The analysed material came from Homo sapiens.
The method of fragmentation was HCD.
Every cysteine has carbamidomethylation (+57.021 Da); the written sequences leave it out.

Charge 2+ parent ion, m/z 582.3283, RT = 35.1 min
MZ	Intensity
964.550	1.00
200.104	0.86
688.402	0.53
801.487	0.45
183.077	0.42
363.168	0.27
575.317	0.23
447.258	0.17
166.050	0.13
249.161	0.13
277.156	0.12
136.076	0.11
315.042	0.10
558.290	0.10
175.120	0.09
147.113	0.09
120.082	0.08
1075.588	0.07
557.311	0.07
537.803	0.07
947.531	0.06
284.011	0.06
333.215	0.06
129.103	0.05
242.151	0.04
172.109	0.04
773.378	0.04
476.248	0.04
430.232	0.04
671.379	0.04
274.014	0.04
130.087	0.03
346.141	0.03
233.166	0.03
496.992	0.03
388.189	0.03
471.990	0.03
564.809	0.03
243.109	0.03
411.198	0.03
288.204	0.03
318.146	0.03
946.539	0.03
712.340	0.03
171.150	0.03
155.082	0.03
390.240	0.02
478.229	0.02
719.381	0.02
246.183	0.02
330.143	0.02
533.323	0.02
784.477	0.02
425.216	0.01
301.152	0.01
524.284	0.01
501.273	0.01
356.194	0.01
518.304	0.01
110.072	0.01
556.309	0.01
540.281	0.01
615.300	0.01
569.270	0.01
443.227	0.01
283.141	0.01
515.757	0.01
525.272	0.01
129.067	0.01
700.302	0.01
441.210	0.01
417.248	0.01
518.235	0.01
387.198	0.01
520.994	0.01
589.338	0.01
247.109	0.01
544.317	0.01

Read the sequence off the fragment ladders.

The neutral mass of the precursor (m/z 582.3283, 2+) is 1162.642 Da.

With water plus a proton (19.018) as the starting point, the y ladder from the C-terminus reads:
y1 147.113: +128.095 = K
y2 246.183: +99.070 = V
y3 333.215: +87.032 = S
y4 447.258: +114.043 = N
y5 575.317: +128.059 = Q
y6 688.402: +113.085 = L/I
y7 801.487: +113.085 = L/I
y8 964.550: +163.063 = Y
Gap from the last y ion to MH+: 199.10 = maybe A + Q; order not shown

The b-ion series, read from the N-terminus, with a start of 1.007 (one proton):
b2 200.104: +199.097 = maybe A + Q; order not shown
b3 363.168: +163.064 = Y
b4 476.248: +113.080 = L/I
b5 589.338: +113.090 = L/I

Putting the steps together: <gap 199.097>YLLQNSVK. This is not a full sequence. Read L as L or I.

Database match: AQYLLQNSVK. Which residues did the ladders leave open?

Gap 199.097 -> AQ (199.096)
Its calculated mass is 1162.635 Da, and the precursor gives 1162.642.

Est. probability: 99%
Peak identities:
964.55: y8
200.10: b2
688.40: y6
801.49: y7
183.08: b2-NH3
363.17: b3
575.32: y5
447.26: y4
249.16: int. YL-CO
277.16: int. YL
136.08: Imm-Y
558.29: y5-NH3
147.11: y1
1075.59: y9-NH3
557.31: y5-H2O
537.80: y9-H2O++
947.53: y8-NH3
333.22: y3
129.10: y1-H2O
242.15: int. LQ
172.11: a2
476.25: b4
430.23: y4-NH3
671.38: y6-NH3
130.09: y1-NH3
346.14: b3-NH3
243.11: int. QN
946.54: y8-H2O
390.24: int. YLL
246.18: y2
330.14: int. QNS
301.15: int. NSV
356.19: int. LQN
443.23: int. LQNS
283.14: int. NSV-H2O
589.34: b5